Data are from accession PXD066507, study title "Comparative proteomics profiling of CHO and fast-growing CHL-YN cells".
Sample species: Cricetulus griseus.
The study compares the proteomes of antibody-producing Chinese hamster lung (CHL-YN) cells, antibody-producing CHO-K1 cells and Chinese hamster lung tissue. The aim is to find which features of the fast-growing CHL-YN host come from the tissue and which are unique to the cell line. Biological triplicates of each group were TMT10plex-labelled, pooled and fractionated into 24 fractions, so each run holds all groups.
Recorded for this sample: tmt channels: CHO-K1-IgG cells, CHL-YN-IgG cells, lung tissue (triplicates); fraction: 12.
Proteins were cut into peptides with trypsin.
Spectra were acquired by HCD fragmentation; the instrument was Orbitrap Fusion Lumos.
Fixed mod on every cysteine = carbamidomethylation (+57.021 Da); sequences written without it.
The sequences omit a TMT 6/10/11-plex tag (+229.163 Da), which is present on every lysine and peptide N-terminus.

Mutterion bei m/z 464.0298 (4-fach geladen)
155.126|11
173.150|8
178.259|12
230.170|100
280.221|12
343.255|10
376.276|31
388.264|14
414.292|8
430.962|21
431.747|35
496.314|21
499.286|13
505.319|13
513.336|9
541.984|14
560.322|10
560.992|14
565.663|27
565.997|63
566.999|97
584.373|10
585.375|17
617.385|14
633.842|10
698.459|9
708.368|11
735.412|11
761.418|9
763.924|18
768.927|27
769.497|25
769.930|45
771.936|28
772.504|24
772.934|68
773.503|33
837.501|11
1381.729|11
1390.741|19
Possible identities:
  KCDKEEK, probability 90%
PTMs: only the fixed ones
Monoisotopic mass: 1852.0900 Da
Precursor error: +0.1 ppm
Matched intensity: 22%
Observed mass: 1852.090 Da
Residues whose order the peaks leave open: C2-D3, K4-E5
Peak annotations: y(1) 376.28; y(2) 505.32; y(4)(2+) 496.31; y(6)(2+) 633.84; b(3)(2+) 431.75; tag ion 230.17